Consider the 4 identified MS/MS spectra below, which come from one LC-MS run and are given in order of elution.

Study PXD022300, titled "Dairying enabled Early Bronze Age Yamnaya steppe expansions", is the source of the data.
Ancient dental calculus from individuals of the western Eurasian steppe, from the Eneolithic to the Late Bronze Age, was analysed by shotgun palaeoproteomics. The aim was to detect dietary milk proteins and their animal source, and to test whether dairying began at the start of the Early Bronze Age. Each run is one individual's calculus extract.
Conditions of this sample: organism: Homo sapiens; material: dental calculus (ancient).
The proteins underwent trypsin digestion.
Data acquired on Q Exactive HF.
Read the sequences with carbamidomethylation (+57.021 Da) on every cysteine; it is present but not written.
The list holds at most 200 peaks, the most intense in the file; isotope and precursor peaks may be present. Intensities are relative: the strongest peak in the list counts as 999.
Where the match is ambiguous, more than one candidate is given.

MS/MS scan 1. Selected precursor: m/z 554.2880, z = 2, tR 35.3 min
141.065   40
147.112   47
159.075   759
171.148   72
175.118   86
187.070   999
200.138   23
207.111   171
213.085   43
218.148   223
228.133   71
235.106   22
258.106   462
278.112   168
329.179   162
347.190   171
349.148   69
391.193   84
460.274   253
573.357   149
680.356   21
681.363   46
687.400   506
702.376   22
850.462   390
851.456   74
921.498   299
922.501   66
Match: DAAYNIIEAK
How sure: almost certain, 99%
Other contenders: -
Modified residues: none; Matched intensity: 93%; Cleavages seen: 8 of 9; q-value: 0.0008; Order not shown by the fragments: D1-A2
Peak labels: {"147.11": "y1 +K", "218.15": "y2 +A", "347.19": "y3 +E", "460.27": "y4 +I", "573.36": "y5 +I", "687.40": "y6 +N", "850.46": "y7 +Y", "921.50": "y8 +A", "187.07": "b2 +DA", "258.11": "b3 +A", "200.14": "y2-H2O", "329.18": "y3-H2O", "159.08": "a2", "207.11": "internal AY-CO", "228.13": "internal NI", "235.11": "internal AY", "278.11": "internal YN", "349.15": "internal AYN", "391.19": "internal YNI", "922.50": "y8 isotope"}

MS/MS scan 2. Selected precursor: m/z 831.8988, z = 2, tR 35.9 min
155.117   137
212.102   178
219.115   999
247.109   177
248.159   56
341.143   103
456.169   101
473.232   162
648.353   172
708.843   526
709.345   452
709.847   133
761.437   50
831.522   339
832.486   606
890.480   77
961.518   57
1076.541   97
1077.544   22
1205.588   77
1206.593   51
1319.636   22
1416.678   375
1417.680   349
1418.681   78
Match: M[+15.9949]VPNEDAEISAEITK
How sure: highly likely, 85%
Other contenders: M[+15.9949]VPNEDAEISAELTK - less likely, 10%
Mass alone cannot separate the I and L versions.
Modified residues: oxidation on M1; Matched intensity: 77%; Cleavages seen: 9 of 14; Order not shown by the fragments: M1-V2, S10-I13, T14-K15
Peak labels (first sequence): {"248.16": "y2 +TK", "648.35": "y6", "761.44": "y7 +I", "890.48": "y8 +E", "961.52": "y9 +A", "1076.54": "y10 +D", "1205.59": "y11 +E", "1319.64": "y12 +N", "1416.68": "y13 +P", "708.84": "y13 2+", "247.11": "b2 +M[+15.9949]V", "219.12": "a2", "212.10": "internal PN", "341.14": "internal PNE", "456.17": "internal PNED", "709.35": "y13 2+ isotope", "709.85": "y13 2+ 2nd isotope", "1077.54": "y10 isotope", "1206.59": "y11 isotope", "1417.68": "y13 isotope", "1418.68": "y13 2nd isotope"}

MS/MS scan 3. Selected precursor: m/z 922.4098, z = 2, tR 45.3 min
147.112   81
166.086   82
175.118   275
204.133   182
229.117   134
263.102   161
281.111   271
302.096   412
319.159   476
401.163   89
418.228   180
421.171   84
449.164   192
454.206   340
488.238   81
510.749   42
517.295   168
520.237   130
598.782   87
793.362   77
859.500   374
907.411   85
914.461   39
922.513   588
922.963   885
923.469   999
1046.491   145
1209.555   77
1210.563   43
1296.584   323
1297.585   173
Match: FDGEVSYDDEGIVVDGK
How sure: highly likely, 90%
Other contenders: -
Modified residues: none; Matched intensity: 40%; Cleavages seen: 10 of 16; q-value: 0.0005; Order not shown by the fragments: F1-D2, G3-E4, D8-I12
Peak labels: {"147.11": "y1 +K", "204.13": "y2 +G", "319.16": "y3 +D", "418.23": "y4 +V", "517.30": "y5 +V", "1046.49": "y10", "1209.56": "y11 +Y", "1296.58": "y12 +S", "263.10": "b2 +FD", "449.16": "b4 +GE", "421.17": "a4", "229.12": "internal EV", "302.10": "internal DGE", "401.16": "internal DGEV", "1210.56": "y11 isotope", "1297.59": "y12 isotope"}

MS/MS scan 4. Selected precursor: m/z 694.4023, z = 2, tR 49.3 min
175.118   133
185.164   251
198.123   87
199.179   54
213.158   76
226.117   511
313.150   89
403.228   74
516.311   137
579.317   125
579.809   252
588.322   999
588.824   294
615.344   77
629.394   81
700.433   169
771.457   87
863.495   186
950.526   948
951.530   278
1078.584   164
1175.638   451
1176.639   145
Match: IVPQSYAIIVER
How sure: almost certain, 99%
Other contenders: -
Modified residues: none; Matched intensity: 96%; Cleavages seen: 9 of 11; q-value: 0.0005; Order not shown by the fragments: I1-V2, V10-E11
Peak labels: {"175.12": "y1 +R", "403.23": "y3 +VE", "516.31": "y4 +I", "629.39": "y5 +I", "700.43": "y6 +A", "863.50": "y7 +Y", "950.53": "y8 +S", "1078.58": "y9 +Q", "1175.64": "y10 +P", "588.32": "y10 2+", "213.16": "b2 +IV", "579.32": "y10-H2O 2+", "579.81": "y10-NH3 2+", "185.16": "a2", "198.12": "internal PQ-CO", "226.12": "internal PQ", "313.15": "internal PQS", "588.82": "y10 2+ isotope", "951.53": "y8 isotope", "1176.64": "y10 isotope"}